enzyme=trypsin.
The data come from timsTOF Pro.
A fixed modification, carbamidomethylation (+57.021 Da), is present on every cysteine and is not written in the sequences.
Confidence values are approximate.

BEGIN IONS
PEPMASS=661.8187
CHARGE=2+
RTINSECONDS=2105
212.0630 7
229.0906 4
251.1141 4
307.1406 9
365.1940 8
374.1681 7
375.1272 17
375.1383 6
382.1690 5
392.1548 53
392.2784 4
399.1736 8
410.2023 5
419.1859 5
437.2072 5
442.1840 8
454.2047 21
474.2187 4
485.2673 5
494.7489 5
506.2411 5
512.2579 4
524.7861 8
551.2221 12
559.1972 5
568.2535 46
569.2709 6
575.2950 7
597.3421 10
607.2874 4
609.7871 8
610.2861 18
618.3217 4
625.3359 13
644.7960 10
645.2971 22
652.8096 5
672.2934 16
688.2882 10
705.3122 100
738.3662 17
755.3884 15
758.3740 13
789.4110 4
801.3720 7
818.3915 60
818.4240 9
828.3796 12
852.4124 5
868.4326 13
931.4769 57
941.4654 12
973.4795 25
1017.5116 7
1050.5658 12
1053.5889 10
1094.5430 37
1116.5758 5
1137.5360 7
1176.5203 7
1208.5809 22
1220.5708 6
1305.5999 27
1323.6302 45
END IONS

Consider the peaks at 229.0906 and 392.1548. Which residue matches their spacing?
For a gap of 163.0642, the match is tyrosine (Y), with residue mass 163.0633.

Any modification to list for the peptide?
No modifications to list.

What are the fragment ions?
ion	m/z
b2-NH3	212.0630
b2	229.0906
y2	307.1406
LHN internal	365.1940
b3-NH3	375.1272
b3	392.1548
HNF internal	399.1736
y3	454.2047
LHNF internal	512.2579
y4-NH3	551.2221
y4	568.2535
b5	618.3217
prec-H2O++	652.8096
y5-NH3	688.2882
y5	705.3122
b6	755.3884
y6-NH3	801.3720
y6	818.3915
y7	931.4769
y8	1094.5430
b9	1176.5203
y9	1208.5809

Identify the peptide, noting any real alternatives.
  NNYLLHNFCK (99%)

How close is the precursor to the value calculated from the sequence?
Calculated m/z: 661.8191; error: -0.7 ppm.

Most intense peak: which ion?
The ion y5 accounts for m/z 705.3122: the last 5 residues (HNFCK), charge 1+.

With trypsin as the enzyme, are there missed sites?
Missed sites: 0.

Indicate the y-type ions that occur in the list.
y2, y3, y4, y5, y6, y7, y8 and y9.